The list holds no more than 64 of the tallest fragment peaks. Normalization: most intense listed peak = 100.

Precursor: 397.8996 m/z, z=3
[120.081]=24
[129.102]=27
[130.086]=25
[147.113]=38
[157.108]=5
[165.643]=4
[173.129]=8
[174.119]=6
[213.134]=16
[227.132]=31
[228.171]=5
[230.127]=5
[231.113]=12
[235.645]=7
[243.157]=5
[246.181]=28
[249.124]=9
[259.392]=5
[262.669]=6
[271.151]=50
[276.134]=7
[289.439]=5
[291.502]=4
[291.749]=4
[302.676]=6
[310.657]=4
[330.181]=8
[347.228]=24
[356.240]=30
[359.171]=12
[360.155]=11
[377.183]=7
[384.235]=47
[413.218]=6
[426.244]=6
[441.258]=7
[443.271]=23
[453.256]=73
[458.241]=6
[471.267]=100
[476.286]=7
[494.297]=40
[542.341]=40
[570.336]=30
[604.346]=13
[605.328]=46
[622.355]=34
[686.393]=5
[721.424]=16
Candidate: RNLSVQFTVK
Match confidence: 99%
Calculated mass: 1190.6772 Da | Source protein: Double-stranded RNA-binding protein Staufen homolog 2 (LOC113496517, A0A7E5VTG6) | Residues: 423-432 | Organism: Trichoplusia ni | Precursor neutral mass: 1190.677 Da | Order not fixed by the main ion series: R1-N2
Fragment ions:
b4 471.267
b4-18 453.256
b2 271.151
b3 384.235
y5-17 605.328
y4 494.297
a5 542.341
y1 147.113
y5 622.355
b4-18^2 227.132
a3 356.240
b5 570.336
y2 246.181
y1-18 129.102
y1-17 130.086
y3 347.228
F immonium 120.081
a4 443.271
y6 721.424
y5-18 604.346
internal-FT-18 231.113
internal-QFT-18 359.171
internal-FT 249.124
y4-18 476.286
internal-QFT 377.183
internal-QF 276.134
y5-18^2 302.676
y3^2 174.119
y2-18 228.171
a2 243.157

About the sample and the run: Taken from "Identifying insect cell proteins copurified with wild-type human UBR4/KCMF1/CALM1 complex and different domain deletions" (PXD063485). The sample was obtained from Trichoplusia ni. The sample: strain: High Five cells; material: purified recombinant human UBR4/KCMF1/CALM1 complex with copurified insect proteins; extract: HisTrap affinity and size-exclusion purification. For digestion, trypsin was used. How were the spectra acquired? On Orbitrap Exploris 480, using HCD.